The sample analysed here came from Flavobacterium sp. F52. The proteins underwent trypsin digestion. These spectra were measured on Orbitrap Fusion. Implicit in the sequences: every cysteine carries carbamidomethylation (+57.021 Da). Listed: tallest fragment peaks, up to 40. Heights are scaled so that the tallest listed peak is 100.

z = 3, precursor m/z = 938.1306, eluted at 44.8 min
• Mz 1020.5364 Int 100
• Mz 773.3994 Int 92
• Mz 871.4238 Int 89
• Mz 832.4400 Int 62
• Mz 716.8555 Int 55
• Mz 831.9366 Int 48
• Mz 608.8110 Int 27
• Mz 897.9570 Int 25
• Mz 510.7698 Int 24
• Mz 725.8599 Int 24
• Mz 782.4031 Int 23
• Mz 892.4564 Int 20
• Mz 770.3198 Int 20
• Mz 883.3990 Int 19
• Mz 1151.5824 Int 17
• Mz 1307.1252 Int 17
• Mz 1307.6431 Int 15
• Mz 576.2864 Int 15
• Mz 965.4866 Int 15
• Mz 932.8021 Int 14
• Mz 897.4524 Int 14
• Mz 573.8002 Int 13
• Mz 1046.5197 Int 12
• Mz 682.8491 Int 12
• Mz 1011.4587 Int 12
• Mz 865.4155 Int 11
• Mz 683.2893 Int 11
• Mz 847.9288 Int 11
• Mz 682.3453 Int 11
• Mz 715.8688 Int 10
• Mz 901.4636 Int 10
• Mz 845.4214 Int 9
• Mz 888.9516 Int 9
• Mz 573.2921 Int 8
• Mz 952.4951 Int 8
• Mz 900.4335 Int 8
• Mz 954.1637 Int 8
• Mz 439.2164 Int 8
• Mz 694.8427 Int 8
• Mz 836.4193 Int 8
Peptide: ISPEEQEFLDKIASTLQISEDEYK
Posterior probability: 0.60
Fragment assignments: 439.2164 = y(3) | 683.2893 = y(5) | 770.3198 = y(6) | 836.4193 = b(15)-NH3++ | 871.4238 = y(22)+++ | 883.3990 = y(7) | 892.4564 = b(16)-H2O++ | 900.4335 = y(23)+++ | 901.4636 = b(16)++ | 965.4866 = b(17)++ | 1011.4587 = y(8)